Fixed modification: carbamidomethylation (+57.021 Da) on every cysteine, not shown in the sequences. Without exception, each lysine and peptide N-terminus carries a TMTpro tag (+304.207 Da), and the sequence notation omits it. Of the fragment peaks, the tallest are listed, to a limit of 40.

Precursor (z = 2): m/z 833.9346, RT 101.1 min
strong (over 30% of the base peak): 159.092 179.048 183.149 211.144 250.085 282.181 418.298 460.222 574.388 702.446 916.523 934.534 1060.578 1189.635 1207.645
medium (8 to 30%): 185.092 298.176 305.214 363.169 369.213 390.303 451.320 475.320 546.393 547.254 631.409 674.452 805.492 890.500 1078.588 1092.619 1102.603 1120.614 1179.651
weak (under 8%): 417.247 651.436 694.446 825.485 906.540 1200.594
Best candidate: IGVGAMTWSPLAC
ID confidence: confident, 99%
Monoisotopic mass: 1665.8543 Da; Error: +0.2 ppm; Intensity explained: 90%; Precursor neutral mass: 1665.855 Da
Peak assignments:
m/z 159.092: W immonium
m/z 179.048: y1+
m/z 183.149: PL-CO internal
m/z 185.092: SP internal
m/z 211.144: PL internal
m/z 250.085: y2+
m/z 282.181: PLA internal
m/z 298.176: SPL internal
m/z 305.214: cleaved tag
m/z 363.169: y3+
m/z 369.213: SPLA internal
m/z 390.303: a1+
m/z 418.298: b1+
m/z 460.222: y4+
m/z 475.320: b2+
m/z 546.393: a3+
m/z 547.254: y5+
m/z 574.388: b3+
m/z 631.409: b4+
m/z 674.452: a5+
m/z 702.446: b5+
m/z 906.540: a7+
m/z 916.523: b7-H2O+
m/z 934.534: b7+
m/z 1092.619: a8+
m/z 1102.603: b8-H2O+
m/z 1120.614: b8+
m/z 1179.651: a9+
m/z 1189.635: b9-H2O+
m/z 1207.645: b9+

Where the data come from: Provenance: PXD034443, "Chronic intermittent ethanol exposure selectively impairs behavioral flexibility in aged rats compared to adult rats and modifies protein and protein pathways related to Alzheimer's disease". The sample material stems from Rattus norvegicus. Sample conditions: material: hippocampus; time: aged (70 weeks old at start); tmt mix: ethanol gavage and water gavage rats; fraction: 18. For digestion, trypsin was used. Instrument: Q Exactive HF.